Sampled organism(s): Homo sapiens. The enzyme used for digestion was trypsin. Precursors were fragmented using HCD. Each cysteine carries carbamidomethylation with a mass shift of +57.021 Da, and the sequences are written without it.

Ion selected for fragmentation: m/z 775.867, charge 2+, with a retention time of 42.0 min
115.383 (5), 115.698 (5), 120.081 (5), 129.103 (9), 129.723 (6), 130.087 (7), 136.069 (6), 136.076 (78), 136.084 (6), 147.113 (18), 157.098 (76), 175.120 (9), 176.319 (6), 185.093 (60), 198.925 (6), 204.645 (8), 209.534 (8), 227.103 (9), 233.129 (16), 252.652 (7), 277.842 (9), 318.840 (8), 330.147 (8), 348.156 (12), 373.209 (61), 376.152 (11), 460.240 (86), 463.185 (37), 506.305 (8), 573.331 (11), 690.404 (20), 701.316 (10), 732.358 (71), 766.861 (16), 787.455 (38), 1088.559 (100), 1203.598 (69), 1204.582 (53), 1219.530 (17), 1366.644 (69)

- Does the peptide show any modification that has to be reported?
  Yes, report deamidation on N6.

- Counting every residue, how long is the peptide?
  Its length is 14 residues.

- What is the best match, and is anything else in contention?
  1. SPYDGN[+0.9840]ETLLSPEK (confidence 99%)

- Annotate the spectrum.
  1088.559 is y10, 460.240 is y4, 136.076 is immonium Y, 157.098 is a2, 732.358 is y13^2, 1203.598 is y11, 1366.644 is y12, 373.209 is y3, 185.093 is b2, 787.455 is y7, 463.185 is b4, 147.113 is y1, 766.861 is precursor-H2O^2, 348.156 is b3, 376.152 is int(PYD), 573.331 is y5, 227.103 is int(PE), 129.103 is y1-H2O, 330.147 is b3-H2O, 130.087 is y1-NH3

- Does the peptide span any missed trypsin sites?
  None were missed.